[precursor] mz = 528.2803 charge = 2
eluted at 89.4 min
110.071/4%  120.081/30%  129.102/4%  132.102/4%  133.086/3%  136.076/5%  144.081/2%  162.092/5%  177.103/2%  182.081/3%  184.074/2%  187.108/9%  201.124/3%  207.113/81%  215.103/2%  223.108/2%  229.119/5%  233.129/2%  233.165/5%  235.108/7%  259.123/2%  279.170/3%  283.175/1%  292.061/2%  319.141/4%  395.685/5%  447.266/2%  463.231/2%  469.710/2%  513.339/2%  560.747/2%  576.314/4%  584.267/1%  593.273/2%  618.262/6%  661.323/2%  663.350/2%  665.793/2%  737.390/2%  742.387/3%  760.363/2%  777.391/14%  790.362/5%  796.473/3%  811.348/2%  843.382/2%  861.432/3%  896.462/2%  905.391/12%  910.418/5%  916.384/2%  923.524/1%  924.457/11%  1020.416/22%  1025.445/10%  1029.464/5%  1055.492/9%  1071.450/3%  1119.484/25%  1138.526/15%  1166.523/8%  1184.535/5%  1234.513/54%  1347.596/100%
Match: KYGNLSNFL
Confidence: 90%
PTMs: none
Molecular formula: C49H74N12O14
Precursor error: +1.2 ppm
Protein's organism: Homo sapiens
Neutral mass: 1054.546 Da
Fragment annotation:
120.081,immonium F
132.102,y1+
136.076,immonium Y
279.170,y2+
463.231,b4+
576.314,b5+
663.350,b6+
760.363,b7-NH3+
777.391,b7+
896.462,a8+
924.457,b8+
Further peaks fit a co-eluting peptide: SFIDVDDERWHY, charge 3, m/z 527.90; its peaks: y1+ 182.081, b2+ 235.108, y2+ 319.141, y4+ 661.323, y5+ 790.362, y6+ 905.391, y7+ 1020.416, y8+ 1119.484, y9+ 1234.513, y10+ 1347.596

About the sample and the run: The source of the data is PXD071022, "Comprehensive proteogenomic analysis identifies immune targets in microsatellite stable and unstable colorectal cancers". Source organism: Homo sapiens. Sample details: material: primary tumor tissue (colon); clinical group: mucinous adenocarcinoma; extract: HLA class I peptides (W6/32 immunoprecipitation). Was there a digestion step? No, the peptides were measured without protease treatment. The instrument was Orbitrap Ascend.